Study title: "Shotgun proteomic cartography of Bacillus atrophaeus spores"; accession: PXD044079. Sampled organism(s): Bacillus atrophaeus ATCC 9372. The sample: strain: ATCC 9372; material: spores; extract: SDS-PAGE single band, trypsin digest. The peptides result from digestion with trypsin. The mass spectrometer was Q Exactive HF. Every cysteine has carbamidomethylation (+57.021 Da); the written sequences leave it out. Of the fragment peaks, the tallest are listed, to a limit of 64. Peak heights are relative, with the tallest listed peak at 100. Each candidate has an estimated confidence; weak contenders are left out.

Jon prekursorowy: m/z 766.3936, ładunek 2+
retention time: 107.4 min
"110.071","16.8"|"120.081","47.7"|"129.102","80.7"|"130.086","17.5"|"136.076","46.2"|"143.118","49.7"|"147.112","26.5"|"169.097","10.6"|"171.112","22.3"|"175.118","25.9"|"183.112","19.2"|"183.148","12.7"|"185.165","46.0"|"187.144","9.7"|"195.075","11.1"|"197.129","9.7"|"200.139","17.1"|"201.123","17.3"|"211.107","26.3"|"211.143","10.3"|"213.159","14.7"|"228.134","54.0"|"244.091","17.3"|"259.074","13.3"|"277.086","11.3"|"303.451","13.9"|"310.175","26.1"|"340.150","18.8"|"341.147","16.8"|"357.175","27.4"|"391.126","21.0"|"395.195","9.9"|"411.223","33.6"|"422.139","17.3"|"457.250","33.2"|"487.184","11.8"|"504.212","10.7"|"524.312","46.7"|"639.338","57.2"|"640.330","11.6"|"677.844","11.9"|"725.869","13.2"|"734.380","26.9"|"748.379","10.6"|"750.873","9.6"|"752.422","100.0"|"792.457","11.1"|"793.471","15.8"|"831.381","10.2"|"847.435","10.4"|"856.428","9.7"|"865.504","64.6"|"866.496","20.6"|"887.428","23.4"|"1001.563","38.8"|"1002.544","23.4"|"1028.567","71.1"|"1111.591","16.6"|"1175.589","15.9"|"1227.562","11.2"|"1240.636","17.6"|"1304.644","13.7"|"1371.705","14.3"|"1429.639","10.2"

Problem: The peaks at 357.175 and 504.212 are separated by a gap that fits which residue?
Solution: The gap is 147.037, which matches methionine (M) with oxidation, residue mass 147.035.

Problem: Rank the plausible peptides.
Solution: LNEM[Oxidation]YILDLTYK, strong

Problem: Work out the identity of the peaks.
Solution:
129.102,y1-18
130.086,y1-17
136.076,immonium Y
147.112,y1
200.139,a2
211.107,b2-17
228.134,b2
244.091,internal-NE
259.074,internal-EM[Oxidation]-18
277.086,internal-EM[Oxidation]
310.175,y2
340.150,b3-17
357.175,b3
391.126,internal-NEM[Oxidation]
411.223,y3
487.184,b4-17
504.212,b4
524.312,y4
639.338,y5
752.422,y6
865.504,y7
1028.567,y8
1175.589,y9
1304.644,y10

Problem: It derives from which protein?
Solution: Inner spore coat protein (BATR1942_18400, A0ABM5M311), residues 204 to 215.